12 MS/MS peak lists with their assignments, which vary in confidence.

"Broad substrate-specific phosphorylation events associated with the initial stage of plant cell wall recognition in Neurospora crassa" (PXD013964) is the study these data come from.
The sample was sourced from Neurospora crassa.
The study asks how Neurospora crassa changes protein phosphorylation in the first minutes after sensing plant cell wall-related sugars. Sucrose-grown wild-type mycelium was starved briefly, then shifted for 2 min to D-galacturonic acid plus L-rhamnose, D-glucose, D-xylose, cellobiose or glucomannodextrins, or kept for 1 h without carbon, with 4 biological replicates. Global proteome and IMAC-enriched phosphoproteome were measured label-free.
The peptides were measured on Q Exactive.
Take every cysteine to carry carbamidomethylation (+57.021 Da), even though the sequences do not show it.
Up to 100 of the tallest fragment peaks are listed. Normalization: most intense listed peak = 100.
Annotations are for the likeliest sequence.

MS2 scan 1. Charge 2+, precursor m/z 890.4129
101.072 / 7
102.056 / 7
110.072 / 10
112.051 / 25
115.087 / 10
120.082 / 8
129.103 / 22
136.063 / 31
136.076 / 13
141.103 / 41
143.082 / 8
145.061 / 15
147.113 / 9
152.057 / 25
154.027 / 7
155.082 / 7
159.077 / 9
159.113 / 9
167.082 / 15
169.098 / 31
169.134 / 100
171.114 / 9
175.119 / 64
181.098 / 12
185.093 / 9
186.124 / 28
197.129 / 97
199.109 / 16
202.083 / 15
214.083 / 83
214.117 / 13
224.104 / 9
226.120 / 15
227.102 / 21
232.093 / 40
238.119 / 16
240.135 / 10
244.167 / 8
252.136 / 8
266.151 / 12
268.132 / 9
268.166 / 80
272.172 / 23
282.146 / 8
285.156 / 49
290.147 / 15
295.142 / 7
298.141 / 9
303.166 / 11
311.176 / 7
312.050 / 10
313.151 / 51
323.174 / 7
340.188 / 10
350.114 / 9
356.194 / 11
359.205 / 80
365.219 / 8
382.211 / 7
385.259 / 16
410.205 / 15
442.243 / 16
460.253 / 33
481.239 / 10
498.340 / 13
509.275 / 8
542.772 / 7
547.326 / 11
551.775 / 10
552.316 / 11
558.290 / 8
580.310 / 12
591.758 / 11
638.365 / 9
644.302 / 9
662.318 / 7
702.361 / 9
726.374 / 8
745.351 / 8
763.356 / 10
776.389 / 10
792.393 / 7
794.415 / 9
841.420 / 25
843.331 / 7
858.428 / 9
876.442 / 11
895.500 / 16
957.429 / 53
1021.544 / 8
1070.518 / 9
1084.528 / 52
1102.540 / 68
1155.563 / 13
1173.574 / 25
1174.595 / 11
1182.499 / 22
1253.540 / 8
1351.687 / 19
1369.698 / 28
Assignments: 102.056 imm(E), 145.061 b2+, 175.119 y1+, 214.083 b3-H2O+, 232.093 b3+, 268.166 int. PVA, 298.141 int. APE, 313.151 b4-H2O+, 340.188 int. PEL, 359.205 y3+, 365.219 int. PVAP, 410.205 b5-H2O+, 442.243 y4-H2O+, 460.253 y4+, 509.275 b6-H2O+, 542.772 y10-H3PO4++, 580.310 b7-H2O+, 591.758 y10++, 644.302 y6-H2O+, 662.318 y6+, 745.351 y7-H3PO4+, 841.420 precursor-H3PO4++, 843.331 y7+, 858.428 y8-H3PO4+, 1084.528 y10-H3PO4+, 1155.563 y11-H3PO4+, 1182.499 y10+, 1253.540 y11+, 1351.687 y13-H3PO4+
Ranked matches:
1. SGSVPVAPELT[+79.9663]SDTPSR (tentative, 50%)
2. SGSVPVAPELTS[+79.9663]DTPSR (speculative, 30%)
3. SGSVPVAPELTSDT[+79.9663]PSR (speculative, 15%)
4. SGS[+79.9663]VPVAPELTSDTPSR (speculative, 5%)
The fragments leave the site open.
Observed mass: 1778.811 Da

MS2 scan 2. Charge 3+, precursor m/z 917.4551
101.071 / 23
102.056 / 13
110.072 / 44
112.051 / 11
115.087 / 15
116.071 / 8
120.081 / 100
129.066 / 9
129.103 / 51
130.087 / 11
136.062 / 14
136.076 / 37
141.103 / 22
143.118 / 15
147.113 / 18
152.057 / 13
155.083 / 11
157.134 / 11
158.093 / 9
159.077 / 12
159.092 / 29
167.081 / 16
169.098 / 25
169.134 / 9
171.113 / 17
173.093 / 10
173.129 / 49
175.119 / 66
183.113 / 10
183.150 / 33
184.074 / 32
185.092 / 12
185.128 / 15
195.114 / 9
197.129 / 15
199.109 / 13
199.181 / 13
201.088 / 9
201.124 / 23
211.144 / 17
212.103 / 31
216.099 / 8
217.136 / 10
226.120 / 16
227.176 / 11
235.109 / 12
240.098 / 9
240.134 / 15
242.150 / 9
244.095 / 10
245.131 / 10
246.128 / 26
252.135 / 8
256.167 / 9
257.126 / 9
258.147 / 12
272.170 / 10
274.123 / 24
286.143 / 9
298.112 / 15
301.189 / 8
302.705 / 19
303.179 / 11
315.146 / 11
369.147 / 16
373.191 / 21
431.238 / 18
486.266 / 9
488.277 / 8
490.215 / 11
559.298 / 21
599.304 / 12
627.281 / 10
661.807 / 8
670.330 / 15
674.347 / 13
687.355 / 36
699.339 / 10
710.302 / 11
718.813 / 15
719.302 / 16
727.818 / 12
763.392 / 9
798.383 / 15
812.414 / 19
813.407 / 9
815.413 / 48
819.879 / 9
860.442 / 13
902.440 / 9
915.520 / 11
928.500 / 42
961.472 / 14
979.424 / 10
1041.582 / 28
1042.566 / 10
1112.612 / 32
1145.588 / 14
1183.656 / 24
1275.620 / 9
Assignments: 101.071 imm(Q), 110.072 imm(H), 143.118 a2+, 158.093 y1-NH3+, 171.113 b2+, 175.119 y1+, 242.150 b3+, 256.167 int. LAA, 257.126 int. AAN, 303.179 y2+, 431.238 y3+, 490.215 b9-H2O++, 559.298 y4+, 627.281 b12++, 670.330 y5-NH3+, 687.355 y5+, 699.339 b7-H3PO4+, 718.813 b14-H2O++, 719.302 b14-NH3++, 727.818 b14++, 798.383 y6-NH3+, 812.414 b8-H3PO4+, 813.407 b8-H3PO4+ M+1, 815.413 y6+, 819.879 b16++, 928.500 y7+, 979.424 b9-H2O+, 1041.582 y8+, 1112.612 y9+, 1183.656 y10+
Ranked matches:
1. GLAHHNS[+79.9663]ISAANNSLAALLQQQQQR (tentative, 40%)
2. GLAHHNSIS[+79.9663]AANNSLAALLQQQQQR (speculative, 30%)
3. GLAHHNSISAANNS[+79.9663]LAALLQQQQQR (speculative, 25%)
The fragments leave the site open.
Observed mass: 2749.343 Da

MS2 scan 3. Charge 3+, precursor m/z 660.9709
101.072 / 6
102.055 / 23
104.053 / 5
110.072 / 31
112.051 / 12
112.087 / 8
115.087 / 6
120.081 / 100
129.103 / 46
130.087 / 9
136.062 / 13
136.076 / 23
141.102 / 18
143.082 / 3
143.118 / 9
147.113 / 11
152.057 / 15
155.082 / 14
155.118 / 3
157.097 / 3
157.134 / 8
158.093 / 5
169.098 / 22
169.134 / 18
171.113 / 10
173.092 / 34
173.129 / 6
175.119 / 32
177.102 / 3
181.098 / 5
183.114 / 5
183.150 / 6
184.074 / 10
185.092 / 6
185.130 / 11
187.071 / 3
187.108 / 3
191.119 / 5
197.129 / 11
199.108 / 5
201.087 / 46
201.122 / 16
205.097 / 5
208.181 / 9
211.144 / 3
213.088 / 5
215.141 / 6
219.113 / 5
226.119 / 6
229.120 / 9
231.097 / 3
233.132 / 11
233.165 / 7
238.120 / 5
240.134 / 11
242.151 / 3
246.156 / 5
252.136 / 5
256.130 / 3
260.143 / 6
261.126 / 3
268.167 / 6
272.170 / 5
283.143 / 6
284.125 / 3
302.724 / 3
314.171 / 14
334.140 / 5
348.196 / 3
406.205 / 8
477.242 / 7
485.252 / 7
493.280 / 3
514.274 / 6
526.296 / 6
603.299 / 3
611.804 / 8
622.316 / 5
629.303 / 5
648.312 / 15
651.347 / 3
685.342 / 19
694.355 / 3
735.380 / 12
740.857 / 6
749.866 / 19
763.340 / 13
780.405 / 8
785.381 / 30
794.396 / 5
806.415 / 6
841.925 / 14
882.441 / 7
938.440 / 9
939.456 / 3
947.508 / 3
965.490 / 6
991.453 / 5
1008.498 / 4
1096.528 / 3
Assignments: 101.072 imm(Q), 102.055 imm(E), 110.072 imm(H), 112.087 imm(R-NH3), 120.081 imm(F), 158.093 y1-NH3+, 173.092 a2+, 175.119 y1+, 201.087 b2+, 238.120 int. PAS-H2O, 256.130 int. PAS, 314.171 b3+, 406.205 y4+, 477.242 y5+, 611.804 y12-H3PO4++, 685.342 y13-H3PO4++, 749.866 y14-H3PO4++, 785.381 y15-H3PO4++, 841.925 y16-H3PO4++, 938.440 y10-H3PO4+, 939.456 y10-H3PO4+ M+1
Ranked matches:
1. AELAEFQRPASS[+79.9663]HAGSSR (tentative, 55%)
2. AELAEFQRPAS[+79.9663]SHAGSSR (tentative, 45%)
The fragments leave the site open.
Observed mass: 1979.891 Da

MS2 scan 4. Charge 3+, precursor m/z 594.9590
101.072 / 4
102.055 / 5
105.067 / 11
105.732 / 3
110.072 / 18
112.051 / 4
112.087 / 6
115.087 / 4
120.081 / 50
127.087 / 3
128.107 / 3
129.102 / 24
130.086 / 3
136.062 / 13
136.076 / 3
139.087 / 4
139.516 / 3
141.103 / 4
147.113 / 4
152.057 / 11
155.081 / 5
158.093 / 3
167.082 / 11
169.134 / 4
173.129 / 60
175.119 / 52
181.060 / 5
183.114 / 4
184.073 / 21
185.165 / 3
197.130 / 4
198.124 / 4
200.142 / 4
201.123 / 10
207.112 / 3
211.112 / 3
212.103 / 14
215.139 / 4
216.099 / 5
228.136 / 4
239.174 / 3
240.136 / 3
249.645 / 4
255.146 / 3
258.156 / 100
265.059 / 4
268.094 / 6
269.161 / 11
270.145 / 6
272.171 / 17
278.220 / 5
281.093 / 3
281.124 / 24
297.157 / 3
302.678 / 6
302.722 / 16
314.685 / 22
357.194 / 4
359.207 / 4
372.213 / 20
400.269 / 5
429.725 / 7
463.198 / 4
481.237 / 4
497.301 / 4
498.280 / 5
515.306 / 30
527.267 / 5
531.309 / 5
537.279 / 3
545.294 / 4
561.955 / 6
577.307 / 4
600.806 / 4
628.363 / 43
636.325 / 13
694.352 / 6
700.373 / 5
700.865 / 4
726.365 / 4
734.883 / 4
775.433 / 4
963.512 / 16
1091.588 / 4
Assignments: 101.072 imm(Q), 112.087 imm(R-NH3), 120.081 imm(F), 158.093 y1-NH3+, 173.129 a2+, 175.119 y1+, 183.114 b2-H2O+, 201.123 b2+, 255.146 y2-NH3+, 270.145 b3-H3PO4+, 272.171 y2+, 314.685 y5++, 357.194 int. PMK, 400.269 y3+, 463.198 int. SFPM, 481.237 b5-H3PO4+, 531.309 y4+, 537.279 y9-H2O++, 628.363 y5+, 775.433 y6+, 963.512 y8+
Ranked matches:
1. SIS[+79.9663]PNLQTSFPMKPR (fair, 70%)
2. S[+79.9663]ISPNLQTSFPMKPR (speculative, 30%)
The fragments leave the site open.
Observed mass: 1781.855 Da

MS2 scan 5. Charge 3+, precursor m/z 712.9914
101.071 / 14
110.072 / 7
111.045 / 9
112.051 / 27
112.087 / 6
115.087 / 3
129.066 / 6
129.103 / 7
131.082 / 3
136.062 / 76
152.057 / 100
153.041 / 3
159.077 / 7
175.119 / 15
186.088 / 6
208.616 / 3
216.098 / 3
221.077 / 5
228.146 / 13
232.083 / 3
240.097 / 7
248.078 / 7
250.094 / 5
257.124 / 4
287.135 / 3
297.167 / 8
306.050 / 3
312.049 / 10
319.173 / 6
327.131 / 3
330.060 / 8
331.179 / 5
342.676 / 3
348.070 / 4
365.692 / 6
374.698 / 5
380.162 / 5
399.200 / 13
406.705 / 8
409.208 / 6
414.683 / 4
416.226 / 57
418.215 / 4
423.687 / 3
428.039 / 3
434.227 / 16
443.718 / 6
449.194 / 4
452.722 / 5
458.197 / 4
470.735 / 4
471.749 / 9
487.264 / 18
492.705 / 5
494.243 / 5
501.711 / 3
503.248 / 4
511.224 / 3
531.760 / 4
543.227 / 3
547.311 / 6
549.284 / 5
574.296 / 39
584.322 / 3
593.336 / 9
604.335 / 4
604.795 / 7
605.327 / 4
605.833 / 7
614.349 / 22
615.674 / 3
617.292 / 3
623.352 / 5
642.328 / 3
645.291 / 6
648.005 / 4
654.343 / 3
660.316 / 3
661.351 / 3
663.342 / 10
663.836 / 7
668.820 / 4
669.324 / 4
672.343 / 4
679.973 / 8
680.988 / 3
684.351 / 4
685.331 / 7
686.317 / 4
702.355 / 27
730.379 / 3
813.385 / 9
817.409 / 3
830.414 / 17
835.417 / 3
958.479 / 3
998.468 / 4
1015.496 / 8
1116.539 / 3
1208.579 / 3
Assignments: no ion series assigned
Ranked matches: unassigned
Observed mass: 2135.952 Da

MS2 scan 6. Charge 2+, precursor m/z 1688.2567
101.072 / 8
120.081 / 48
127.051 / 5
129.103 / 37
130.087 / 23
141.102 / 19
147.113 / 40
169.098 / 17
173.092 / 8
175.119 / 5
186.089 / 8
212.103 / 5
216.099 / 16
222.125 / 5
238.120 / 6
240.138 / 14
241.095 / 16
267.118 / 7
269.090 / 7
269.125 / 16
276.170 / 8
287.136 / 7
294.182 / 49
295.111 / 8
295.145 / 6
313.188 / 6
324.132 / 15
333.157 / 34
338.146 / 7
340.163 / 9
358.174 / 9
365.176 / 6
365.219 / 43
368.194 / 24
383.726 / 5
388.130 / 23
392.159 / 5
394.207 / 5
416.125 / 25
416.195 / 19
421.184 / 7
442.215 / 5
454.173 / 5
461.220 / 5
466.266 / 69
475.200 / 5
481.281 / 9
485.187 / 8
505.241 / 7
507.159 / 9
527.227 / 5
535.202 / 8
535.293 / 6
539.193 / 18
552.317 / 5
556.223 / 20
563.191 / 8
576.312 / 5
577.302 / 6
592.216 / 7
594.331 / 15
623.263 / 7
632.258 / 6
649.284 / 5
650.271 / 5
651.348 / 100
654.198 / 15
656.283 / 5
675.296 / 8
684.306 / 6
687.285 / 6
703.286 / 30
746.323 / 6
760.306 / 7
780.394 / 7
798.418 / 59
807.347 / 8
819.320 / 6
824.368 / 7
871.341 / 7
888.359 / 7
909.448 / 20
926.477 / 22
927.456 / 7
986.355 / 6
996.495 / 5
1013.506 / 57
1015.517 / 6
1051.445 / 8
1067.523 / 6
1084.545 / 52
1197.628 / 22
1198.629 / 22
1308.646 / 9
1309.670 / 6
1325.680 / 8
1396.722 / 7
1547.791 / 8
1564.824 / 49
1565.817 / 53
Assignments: 101.072 imm(Q), 120.081 imm(F), 129.103 y1-H2O+, 130.087 y1-NH3+, 141.102 a2+, 147.113 y1+, 169.098 b2+, 173.092 int. TA, 186.089 int. GQ, 216.099 int. SQ, 238.120 b3-H3PO4+, 240.138 int. PAA, 267.118 int. M[+15.9949]F-CO, 269.125 int. ASQ-H2O, 276.170 y2-H2O+, 287.136 int. ASQ, 294.182 y2+, 295.111 int. M[+15.9949]F, 295.145 b4-H3PO4+, 313.188 int. AQL, 333.157 int. FGQ, 358.174 int. GQTA, 365.219 y3+, 368.194 int. PAAQ, 461.220 int. QFGQ, 466.266 y4+, 481.281 int. PAAQL, 507.159 b5+, 552.317 int. PAAQLA, 556.223 b6-H3PO4+, 576.312 y5-H2O+, 577.302 y5-NH3+, 594.331 y5+, 651.348 y6+, 654.198 b6+, 703.286 b7-H3PO4+, 760.306 b8-H3PO4+, 798.418 y7+, 888.359 b9-H3PO4+, 909.448 y8-NH3+, 926.477 y8+, 986.355 b9+, 1013.506 y9+, 1051.445 b10-H3PO4+, 1067.523 y10-NH3+, 1084.545 y10+, 1197.628 y11+, 1198.629 y11+ M+1, 1308.646 y12-NH3+, 1309.670 y12-NH3+ M+1, 1325.680 y12+, 1396.722 y13+, 1547.791 y15-NH3+, 1564.824 y15+, 1565.817 y15+ M+1
Ranked matches:
1. APS[+79.9663]GNM[+15.9949]FGQYGNFINDPAAQLASQFGQTAFK picked at isotope +2 (firm, 98%)
Mods: phosphorylation on S3 and oxidation on M6; Formula: C147H214N39O49PS; Bond coverage: 18 of 30; Observed mass: 3374.499 Da (M+2 peak); Order taken from the database: A1-P2, S3-N5, F7-Q9, Y10-D16, P17-A18

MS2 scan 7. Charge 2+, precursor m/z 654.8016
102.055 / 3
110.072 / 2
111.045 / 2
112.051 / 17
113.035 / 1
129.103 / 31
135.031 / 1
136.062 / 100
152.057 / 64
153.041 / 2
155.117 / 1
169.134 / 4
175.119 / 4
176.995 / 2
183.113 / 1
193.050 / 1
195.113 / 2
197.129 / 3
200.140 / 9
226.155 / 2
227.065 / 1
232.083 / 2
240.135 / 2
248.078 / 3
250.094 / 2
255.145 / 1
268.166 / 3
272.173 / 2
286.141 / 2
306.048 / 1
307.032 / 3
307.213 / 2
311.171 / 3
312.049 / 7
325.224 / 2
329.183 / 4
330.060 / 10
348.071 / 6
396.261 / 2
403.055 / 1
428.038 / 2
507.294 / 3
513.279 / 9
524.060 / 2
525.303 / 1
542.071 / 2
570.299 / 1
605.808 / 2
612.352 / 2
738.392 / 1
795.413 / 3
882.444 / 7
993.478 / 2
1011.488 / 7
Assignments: 102.055 imm(E), 175.119 y1+, 183.113 b2-NH3+, 200.140 b2+, 255.145 y2-NH3+, 272.173 y2+, 311.171 b3-H2O+, 329.183 b3+, 513.279 y5+, 570.299 y12-H3PO4++, 605.808 precursor-H3PO4++, 612.352 y6+, 738.392 y8-H3PO4+, 882.444 y10-H3PO4+, 1011.488 y11-H3PO4+
Ranked matches:
1. AKESGGS[+79.9663]VPGSPR (good, 95%)
Mods: phosphorylation on S7; Formula: C50H86N17O22P; Precursor mass error: +1.2 ppm; Bond coverage: 6 of 12; Observed mass: 1307.589 Da; Order taken from the database: A1-K2, S4-S7, P9-S11

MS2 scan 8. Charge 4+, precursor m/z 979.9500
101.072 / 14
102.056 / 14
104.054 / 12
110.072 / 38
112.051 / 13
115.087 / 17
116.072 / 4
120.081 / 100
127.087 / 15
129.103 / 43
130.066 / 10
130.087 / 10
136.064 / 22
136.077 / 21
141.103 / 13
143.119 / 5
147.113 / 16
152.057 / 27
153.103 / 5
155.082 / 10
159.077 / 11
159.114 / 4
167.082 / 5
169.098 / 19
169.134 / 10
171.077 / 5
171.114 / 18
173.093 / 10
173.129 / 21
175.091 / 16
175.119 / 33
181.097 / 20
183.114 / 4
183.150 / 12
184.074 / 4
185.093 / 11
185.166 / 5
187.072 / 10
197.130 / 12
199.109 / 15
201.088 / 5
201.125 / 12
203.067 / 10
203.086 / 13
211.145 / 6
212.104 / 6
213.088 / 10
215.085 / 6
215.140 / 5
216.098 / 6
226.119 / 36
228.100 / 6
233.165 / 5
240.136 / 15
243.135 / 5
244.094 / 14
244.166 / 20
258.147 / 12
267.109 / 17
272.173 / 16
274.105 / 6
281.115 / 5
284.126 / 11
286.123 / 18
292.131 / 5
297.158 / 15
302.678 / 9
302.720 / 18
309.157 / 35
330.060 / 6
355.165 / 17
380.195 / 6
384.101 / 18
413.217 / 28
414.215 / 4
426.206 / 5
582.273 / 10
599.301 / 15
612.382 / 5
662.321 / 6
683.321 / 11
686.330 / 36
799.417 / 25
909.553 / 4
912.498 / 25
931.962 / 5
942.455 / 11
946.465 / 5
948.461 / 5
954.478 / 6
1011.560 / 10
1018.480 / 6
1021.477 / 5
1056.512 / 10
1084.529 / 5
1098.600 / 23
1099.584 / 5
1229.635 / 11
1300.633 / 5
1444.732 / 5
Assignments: no ion series assigned
Ranked matches: not identified
Observed mass: 3915.771 Da

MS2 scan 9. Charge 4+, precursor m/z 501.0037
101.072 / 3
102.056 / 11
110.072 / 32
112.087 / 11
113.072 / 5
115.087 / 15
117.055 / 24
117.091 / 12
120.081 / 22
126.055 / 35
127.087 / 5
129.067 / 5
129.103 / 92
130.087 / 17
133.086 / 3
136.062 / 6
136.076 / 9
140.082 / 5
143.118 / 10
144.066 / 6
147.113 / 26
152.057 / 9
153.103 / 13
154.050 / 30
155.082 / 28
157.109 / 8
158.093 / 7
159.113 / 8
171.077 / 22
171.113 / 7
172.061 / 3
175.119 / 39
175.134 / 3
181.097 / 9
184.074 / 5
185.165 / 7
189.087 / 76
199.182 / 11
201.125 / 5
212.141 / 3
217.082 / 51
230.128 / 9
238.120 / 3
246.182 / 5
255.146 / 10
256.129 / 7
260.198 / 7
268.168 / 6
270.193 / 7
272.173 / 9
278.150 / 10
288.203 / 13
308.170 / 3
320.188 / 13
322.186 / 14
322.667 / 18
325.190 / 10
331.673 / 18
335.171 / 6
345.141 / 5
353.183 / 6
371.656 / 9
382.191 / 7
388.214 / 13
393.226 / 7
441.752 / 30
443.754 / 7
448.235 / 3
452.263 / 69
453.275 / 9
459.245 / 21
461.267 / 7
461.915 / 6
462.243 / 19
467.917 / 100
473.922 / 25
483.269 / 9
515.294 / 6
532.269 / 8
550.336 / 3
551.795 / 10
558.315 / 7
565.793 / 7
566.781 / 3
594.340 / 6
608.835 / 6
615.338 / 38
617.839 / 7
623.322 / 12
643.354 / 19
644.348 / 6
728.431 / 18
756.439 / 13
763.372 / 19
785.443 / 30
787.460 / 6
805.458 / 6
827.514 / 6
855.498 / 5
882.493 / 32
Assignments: 102.056 imm(E), 110.072 imm(H), 112.087 imm(R-NH3), 120.081 imm(F), 157.109 y1-H2O+, 158.093 y1-NH3+, 175.119 y1+, 189.087 a2+, 217.082 b2+, 230.128 y3++, 238.120 int. PGT-H2O, 256.129 int. PGT, 268.168 int. PGL, 308.170 y5++, 322.186 y2+, 325.190 int. PGLG, 345.141 b4+, 353.183 int. PPGT, 393.226 y7++, 441.752 y8++, 459.245 y3+, 483.269 y9-H2O++, 558.315 y4+, 608.835 y12-H2O++, 615.338 y5+, 617.839 y12++, 763.372 b16-NH3++, 785.443 y7+, 882.493 y8+
Ranked matches:
1. SEAGIKT[+79.9663]PPGTPGLGVHFR (tentative, 55%)
2. SEAGIKTPPGT[+79.9663]PGLGVHFR (tentative, 45%)
The fragments leave the site open.
Observed mass: 1999.986 Da

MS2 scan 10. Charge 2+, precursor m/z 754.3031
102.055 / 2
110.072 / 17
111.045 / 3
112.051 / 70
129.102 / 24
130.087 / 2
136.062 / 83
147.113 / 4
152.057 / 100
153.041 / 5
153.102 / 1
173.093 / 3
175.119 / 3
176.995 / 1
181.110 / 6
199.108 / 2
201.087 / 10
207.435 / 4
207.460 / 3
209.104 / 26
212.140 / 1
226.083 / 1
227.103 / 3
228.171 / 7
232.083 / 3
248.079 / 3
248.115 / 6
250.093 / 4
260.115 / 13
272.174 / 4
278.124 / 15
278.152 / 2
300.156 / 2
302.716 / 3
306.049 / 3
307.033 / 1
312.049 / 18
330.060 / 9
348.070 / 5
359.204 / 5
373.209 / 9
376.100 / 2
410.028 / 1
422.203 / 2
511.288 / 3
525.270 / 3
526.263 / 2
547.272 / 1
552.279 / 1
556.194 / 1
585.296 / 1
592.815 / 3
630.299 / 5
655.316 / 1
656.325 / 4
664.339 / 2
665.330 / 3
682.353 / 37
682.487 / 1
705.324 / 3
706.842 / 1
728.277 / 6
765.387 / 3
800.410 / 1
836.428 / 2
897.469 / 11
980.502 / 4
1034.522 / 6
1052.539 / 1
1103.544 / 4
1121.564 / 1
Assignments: 102.055 imm(E), 110.072 imm(H), 175.119 y1+, 181.110 a2+, 209.104 b2+, 272.174 y2+, 278.124 b3-H3PO4+, 359.204 y3+, 376.100 b3+, 556.194 b5-H2O+, 585.296 y5+, 664.339 y6-H2O+, 665.330 y6-NH3+, 682.353 y6+, 728.277 b7-H3PO4+, 765.387 y7-H3PO4+, 836.428 y8-H3PO4+, 1034.522 y10-H3PO4+
Ranked matches:
1. HAS[+79.9663]PTAT[+79.9663]PPESPR (firm, 98%)
Mods: phosphorylation on S3 and phosphorylation on T7; Formula: C57H92N18O26P2; Precursor mass error: +0.7 ppm; Bond coverage: 7 of 12; Observed mass: 1506.592 Da; Order taken from the database: H1-A2, P4-T7, P9-E10

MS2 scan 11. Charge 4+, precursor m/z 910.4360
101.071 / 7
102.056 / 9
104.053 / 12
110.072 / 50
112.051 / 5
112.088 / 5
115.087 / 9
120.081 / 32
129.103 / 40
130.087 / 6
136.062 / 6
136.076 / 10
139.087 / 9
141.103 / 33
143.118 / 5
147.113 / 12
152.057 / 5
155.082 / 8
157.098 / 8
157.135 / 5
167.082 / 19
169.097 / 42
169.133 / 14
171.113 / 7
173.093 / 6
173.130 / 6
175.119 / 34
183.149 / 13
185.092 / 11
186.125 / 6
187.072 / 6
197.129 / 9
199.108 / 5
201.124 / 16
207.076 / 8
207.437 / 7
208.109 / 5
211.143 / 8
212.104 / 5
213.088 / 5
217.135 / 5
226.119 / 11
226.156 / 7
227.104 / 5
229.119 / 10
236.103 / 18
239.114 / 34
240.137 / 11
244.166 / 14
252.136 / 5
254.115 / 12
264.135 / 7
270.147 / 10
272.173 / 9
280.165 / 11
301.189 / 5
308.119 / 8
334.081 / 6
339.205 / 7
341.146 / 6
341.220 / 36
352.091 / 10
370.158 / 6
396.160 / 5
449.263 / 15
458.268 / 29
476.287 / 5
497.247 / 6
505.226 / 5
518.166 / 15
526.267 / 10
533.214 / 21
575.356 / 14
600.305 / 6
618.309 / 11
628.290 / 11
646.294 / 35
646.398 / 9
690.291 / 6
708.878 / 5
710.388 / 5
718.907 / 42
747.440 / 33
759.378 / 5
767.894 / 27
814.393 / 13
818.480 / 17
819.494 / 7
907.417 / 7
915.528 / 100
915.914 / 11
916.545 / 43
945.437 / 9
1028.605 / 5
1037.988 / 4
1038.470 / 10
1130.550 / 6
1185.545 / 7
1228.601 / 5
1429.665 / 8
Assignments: no ion series assigned
Ranked matches: unknown
Observed mass: 3637.715 Da

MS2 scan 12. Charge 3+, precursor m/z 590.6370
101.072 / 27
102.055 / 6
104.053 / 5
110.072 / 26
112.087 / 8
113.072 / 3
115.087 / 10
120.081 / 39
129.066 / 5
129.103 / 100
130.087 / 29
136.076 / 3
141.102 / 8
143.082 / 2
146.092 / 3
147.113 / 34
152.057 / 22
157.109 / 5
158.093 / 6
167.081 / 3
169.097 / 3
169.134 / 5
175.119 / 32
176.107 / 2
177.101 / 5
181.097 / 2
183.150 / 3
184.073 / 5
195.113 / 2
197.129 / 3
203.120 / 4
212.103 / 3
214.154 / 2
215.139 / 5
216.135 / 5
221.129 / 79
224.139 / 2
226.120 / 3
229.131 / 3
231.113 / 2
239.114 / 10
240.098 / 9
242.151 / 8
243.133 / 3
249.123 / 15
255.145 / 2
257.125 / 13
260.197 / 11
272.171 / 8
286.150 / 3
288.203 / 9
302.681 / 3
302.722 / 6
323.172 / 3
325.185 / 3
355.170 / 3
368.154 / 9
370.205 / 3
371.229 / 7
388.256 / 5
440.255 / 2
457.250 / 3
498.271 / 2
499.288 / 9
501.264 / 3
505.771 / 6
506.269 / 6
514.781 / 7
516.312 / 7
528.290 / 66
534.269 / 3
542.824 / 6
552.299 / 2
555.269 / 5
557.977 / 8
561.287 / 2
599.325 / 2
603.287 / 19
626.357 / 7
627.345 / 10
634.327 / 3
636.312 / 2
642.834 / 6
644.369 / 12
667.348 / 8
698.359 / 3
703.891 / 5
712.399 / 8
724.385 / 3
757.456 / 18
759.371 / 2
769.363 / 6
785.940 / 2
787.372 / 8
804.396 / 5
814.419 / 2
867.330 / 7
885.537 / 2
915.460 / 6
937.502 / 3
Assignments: 101.072 imm(Q), 102.055 imm(E), 112.087 imm(R-NH3), 120.081 imm(F), 129.103 y1-H2O+, 130.087 y1-NH3+, 147.113 y1+, 221.129 a2+, 231.113 b2-H2O+, 249.123 b2+, 260.197 y2+, 370.205 int. LQQ, 371.229 y3-NH3+, 388.256 y3+, 498.271 int. LQQQ, 499.288 y4-NH3+, 506.269 a4+, 514.781 b9-H3PO4++, 516.312 y4+, 534.269 b4+, 557.977 precursor-H3PO4+++, 603.287 b5-H3PO4+, 627.345 y5-NH3+, 642.834 b11-H3PO4++, 644.369 y5+, 712.399 y12-H3PO4++, 757.456 y6+, 785.940 y13-H3PO4++, 787.372 b7-H3PO4+, 867.330 b7-H2O+, 915.460 b8-H3PO4+
Ranked matches:
1. TFERS[+79.9663]PSKLQQQIK (good, 95%)
Mods: phosphorylation on S5; Formula: C74H125N22O26P; Precursor mass error: +1.1 ppm; Bond coverage: 8 of 13; Observed mass: 1768.889 Da; Order taken from the database: T1-F2, E3-R4, S5-K8